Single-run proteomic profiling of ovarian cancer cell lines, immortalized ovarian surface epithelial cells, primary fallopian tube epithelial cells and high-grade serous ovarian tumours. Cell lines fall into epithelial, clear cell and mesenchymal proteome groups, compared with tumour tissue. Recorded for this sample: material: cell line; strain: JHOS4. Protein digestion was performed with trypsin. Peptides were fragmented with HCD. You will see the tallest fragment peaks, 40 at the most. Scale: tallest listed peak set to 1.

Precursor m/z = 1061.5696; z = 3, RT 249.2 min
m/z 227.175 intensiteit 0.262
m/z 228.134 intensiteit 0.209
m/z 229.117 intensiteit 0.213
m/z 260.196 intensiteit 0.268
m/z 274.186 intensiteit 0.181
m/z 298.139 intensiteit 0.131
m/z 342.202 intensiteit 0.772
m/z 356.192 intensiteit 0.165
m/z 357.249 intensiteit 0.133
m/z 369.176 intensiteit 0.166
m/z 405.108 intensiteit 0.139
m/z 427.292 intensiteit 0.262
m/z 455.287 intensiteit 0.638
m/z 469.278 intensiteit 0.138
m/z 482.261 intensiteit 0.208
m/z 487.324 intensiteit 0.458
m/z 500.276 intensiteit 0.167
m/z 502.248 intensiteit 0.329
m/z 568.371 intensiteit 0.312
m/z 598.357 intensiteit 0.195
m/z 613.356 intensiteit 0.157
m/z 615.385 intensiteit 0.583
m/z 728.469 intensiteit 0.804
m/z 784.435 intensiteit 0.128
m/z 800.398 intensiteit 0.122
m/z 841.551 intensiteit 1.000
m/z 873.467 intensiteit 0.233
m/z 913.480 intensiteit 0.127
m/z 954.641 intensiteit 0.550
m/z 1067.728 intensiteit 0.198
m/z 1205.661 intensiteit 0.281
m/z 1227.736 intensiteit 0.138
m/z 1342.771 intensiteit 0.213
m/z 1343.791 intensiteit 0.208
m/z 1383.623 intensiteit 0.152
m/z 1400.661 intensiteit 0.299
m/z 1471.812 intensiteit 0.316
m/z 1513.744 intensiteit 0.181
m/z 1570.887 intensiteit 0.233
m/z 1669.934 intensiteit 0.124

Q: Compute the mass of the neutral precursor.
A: The m/z less the proton mass (1.00728), all multiplied by 3, is 3181.687 Da.

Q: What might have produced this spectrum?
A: LLDIISEEGNSDGGIVVEDC(+57.02)LILLQNLLK (99%)

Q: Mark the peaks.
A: 260.196 (y(2)), 487.324 (y(4)), 615.385 (y(5)), 728.469 (y(6)), 841.551 (y(7)), 954.641 (y(8)), 1067.728 (y(9)), 1227.736 (y(10)), 1342.771 (y(11)), 1471.812 (y(12)), 1570.887 (y(13)), 1669.934 (y(14)), 227.175 (b(2)), 342.202 (b(3)), 455.287 (b(4)), 568.371 (b(5)), 784.435 (b(7)), 913.480 (b(8)), 1400.661 (b(14)), 1513.744 (b(15)), 598.357 (y(5)-17), 1383.623 (b(14)-17), 427.292 (a(4)), 228.134 (NL internal), 229.117 (LD internal), 356.192 (LQN internal), 405.108 (EDC(+57.02) internal), 469.278 (LLQN internal)

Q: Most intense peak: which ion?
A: m/z: 841.551 | Ion: y(7) | Description: the last 7 residues (LLQNLLK), charge 1+

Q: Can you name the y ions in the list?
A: y2, y4, y5, y6, y7, y8, y9, y10, y11, y12, y13 and y14.